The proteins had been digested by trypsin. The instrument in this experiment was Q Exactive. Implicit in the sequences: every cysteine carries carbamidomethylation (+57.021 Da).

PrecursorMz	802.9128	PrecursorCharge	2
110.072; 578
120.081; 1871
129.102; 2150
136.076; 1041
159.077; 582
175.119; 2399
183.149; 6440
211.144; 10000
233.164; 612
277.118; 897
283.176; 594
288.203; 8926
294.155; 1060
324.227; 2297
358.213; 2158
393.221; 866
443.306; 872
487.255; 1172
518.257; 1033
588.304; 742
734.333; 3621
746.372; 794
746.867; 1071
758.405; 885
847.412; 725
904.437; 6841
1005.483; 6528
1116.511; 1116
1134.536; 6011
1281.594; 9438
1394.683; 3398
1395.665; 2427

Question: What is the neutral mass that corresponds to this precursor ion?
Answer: 1603.811 Da, obtained as 2 × (m/z − 1.00728).

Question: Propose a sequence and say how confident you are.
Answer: {"LPLFETGITDDDLR": 0.99}

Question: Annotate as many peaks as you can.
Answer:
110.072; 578 unassigned
120.081; 1871 F immonium
129.102; 2150 unassigned
136.076; 1041 unassigned
159.077; 582 int TG
175.119; 2399 y1
183.149; 6440 a2
211.144; 10000 b2
233.164; 612 unassigned
277.118; 897 int FE
283.176; 594 unassigned
288.203; 8926 y2
294.155; 1060 unassigned
324.227; 2297 b3
358.213; 2158 int PLF
393.221; 866 unassigned
443.306; 872 unassigned
487.255; 1172 int PLFE
518.257; 1033 y4
588.304; 742 int PLFET
734.333; 3621 y6
746.372; 794 y13(2+)
746.867; 1071 unassigned
758.405; 885 b7
847.412; 725 y7
904.437; 6841 y8
1005.483; 6528 y9
1116.511; 1116 y10-H2O
1134.536; 6011 y10
1281.594; 9438 y11
1394.683; 3398 y12
1395.665; 2427 unassigned

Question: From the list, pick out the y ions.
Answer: y1, y2, y4, y6, y7, y8, y9, y10, y11, y12 and y13.

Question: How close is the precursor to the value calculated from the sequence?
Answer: Calculation gives m/z 802.9120, hence an error of +1.1 ppm.

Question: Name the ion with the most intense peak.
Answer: m/z 211.144 corresponds to b2, i.e. the first 2 residues (LP), charge 1+.